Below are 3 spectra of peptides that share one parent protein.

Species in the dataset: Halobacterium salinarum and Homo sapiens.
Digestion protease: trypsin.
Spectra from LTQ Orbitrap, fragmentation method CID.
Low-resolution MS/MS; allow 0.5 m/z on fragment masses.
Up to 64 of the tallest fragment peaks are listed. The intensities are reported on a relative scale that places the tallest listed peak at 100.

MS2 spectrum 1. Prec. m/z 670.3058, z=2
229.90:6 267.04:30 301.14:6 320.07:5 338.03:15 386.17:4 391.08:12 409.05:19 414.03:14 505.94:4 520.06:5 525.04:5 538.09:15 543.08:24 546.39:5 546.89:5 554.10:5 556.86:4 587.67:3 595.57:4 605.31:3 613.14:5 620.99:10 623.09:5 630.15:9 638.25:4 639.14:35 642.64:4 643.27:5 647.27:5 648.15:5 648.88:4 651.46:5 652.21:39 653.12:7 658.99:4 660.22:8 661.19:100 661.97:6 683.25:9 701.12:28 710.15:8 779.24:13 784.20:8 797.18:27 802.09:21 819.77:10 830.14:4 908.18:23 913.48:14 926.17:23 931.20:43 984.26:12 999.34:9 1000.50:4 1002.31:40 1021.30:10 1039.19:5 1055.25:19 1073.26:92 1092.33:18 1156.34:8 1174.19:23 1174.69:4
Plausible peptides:
1) TQAIESATEAATM[+15.9949] (secure, 99%)
What each peak is: 229.90 = b_2, 267.04 = y_2, 301.14 = b_3, 320.07 = y_3-H2O, 338.03 = y_3, 386.17 = a_4, 391.08 = y_4-H2O, 409.05 = y_4, 414.03 = b_4, 520.06 = y_5-H2O, 525.04 = b_5-H2O, 538.09 = y_5, 543.08 = b_5, 613.14 = b_6-NH3, 620.99 = y_6-H2O, 630.15 = b_6, 639.14 = y_6, 661.19 = precursor-H2O++, 683.25 = b_7-H2O, 701.12 = b_7, 710.15 = y_7, 779.24 = y_8-H2O, 784.20 = b_8-H2O, 797.18 = y_8, 802.09 = b_8, 908.18 = y_9-H2O, 926.17 = y_9, 931.20 = b_9, 984.26 = b_10-H2O, 1002.31 = b_10, 1021.30 = y_10-H2O, 1039.19 = y_10, 1055.25 = b_11-H2O, 1073.26 = b_11, 1092.33 = y_11-H2O, 1156.34 = b_12-H2O, 1174.19 = b_12

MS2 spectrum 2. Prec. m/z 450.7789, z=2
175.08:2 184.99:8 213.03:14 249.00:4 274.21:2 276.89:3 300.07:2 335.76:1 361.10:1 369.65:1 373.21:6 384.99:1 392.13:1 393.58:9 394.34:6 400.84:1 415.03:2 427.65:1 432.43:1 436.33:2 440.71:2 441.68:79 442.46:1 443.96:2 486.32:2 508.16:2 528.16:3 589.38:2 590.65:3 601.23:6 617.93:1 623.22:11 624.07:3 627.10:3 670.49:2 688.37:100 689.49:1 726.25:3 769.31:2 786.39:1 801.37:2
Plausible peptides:
1) VLSDLVVR (secure, 99%)
What each peak is: 184.99 = a_2, 213.03 = b_2, 274.21 = y_2, 300.07 = b_3, 373.21 = y_3, 415.03 = b_4, 441.68 = precursor-H2O++, 486.32 = y_4, 528.16 = b_5, 601.23 = y_5, 627.10 = b_6, 688.37 = y_6, 689.49 = y_6 iso1, 726.25 = b_7, 801.37 = y_7

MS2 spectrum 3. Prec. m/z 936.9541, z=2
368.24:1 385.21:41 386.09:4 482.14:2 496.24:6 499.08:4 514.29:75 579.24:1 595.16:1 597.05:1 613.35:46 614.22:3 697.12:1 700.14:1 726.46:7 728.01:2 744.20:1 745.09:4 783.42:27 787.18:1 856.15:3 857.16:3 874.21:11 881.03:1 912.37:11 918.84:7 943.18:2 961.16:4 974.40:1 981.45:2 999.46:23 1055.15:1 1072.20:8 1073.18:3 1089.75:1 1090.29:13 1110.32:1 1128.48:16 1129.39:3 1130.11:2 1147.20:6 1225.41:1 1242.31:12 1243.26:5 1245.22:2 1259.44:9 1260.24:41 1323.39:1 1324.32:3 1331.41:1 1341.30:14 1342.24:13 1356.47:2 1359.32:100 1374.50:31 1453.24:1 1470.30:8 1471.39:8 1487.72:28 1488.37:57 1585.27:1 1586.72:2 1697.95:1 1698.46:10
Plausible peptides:
1) NGDVIDMESEGIVEPLR (secure, 99%)
What each peak is: 385.21 = y_3, 496.24 = y_4-H2O, 499.08 = b_5, 514.29 = y_4, 613.35 = y_5, 726.46 = y_6, 728.01 = b_7-NH3, 745.09 = b_7, 783.42 = y_7, 856.15 = b_8-H2O, 857.16 = b_8-NH3, 874.21 = b_8, 912.37 = y_8, 961.16 = b_9, 999.46 = y_9, 1072.20 = b_10-H2O, 1090.29 = b_10, 1128.48 = y_10, 1147.20 = b_11, 1242.31 = b_12-H2O, 1259.44 = y_11, 1260.24 = b_12, 1341.30 = b_13-H2O, 1342.24 = b_13-H2O iso1, 1359.32 = b_13, 1374.50 = y_12, 1471.39 = b_14-NH3, 1487.72 = y_13, 1488.37 = b_14, 1698.46 = b_16

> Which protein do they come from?
Thermosome subunit alpha (thsA, Q9HN70, Halobacterium salinarum).

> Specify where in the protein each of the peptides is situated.
VLSDLVVR (174-181), NGDVIDMESEGIVEPLR (480-496), TQAIESATEAATM (499-511).

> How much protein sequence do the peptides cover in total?
38 of its 562 residues (7%).